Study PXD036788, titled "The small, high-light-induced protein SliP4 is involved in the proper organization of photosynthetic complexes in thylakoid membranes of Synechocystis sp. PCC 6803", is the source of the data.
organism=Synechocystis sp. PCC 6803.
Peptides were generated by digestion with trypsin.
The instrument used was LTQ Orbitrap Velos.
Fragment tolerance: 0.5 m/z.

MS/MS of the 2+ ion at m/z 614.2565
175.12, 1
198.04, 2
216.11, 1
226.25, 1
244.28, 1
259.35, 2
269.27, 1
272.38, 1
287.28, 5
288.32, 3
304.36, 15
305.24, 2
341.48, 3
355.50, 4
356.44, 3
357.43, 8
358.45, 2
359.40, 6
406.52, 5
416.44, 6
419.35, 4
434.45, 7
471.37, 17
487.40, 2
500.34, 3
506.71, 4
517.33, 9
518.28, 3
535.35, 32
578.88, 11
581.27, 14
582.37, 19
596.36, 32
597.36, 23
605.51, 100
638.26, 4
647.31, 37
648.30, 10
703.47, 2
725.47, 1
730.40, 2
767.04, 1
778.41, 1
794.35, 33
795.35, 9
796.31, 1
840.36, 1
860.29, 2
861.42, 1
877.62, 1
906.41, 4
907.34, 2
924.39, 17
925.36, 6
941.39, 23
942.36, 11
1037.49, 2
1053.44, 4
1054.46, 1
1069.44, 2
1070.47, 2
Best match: ASGAFM[Oxidation]GGNDER
Assignment confidence: 0.99
Close rivals: -
Molecular formula: C48H74N16O20S
Error: -0.1 ppm
Share of listed intensity explained: 68%
Bond coverage: 10 of 11
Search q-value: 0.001
Source protein: ATP-dependent zinc metalloprotease FtsH 4 (ftsH4, P73437)
Organism: Synechocystis sp.
Precursor neutral mass: 1226.498 Da
Assignments:
175.12,y1
198.04,b3-H2O
216.11,b3
304.36,y2
419.35,y3
471.37,y8^2
506.71,y9^2
535.35,y10^2
578.88,y11^2
581.27,b6
605.51,precursor-H2O^2
638.26,b7
647.31,y6
648.30,y6 M+1
794.35,y7
795.35,y7 M+1
906.41,b10-H2O
924.39,b10
925.36,b10 M+1
941.39,y8
942.36,y8 M+1
1053.44,b11
1054.46,b11 M+1
1069.44,y10
1070.47,y10 M+1